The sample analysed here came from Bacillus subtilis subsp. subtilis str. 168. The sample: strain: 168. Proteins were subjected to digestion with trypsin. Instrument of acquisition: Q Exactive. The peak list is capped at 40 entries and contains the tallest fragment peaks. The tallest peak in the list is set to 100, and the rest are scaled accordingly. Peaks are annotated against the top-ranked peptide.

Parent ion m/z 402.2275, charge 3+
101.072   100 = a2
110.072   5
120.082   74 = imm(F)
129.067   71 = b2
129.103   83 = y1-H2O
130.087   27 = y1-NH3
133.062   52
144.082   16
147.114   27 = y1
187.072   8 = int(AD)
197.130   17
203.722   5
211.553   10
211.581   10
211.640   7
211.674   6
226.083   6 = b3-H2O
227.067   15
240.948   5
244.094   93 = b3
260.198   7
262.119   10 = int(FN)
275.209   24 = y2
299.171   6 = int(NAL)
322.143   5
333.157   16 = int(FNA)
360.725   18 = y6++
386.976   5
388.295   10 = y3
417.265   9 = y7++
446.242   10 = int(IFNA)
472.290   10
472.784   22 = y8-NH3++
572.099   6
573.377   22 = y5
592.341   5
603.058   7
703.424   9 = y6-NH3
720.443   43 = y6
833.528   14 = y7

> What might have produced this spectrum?
GADQIFNALKK
Conf.: 0.99
Not ruled out: -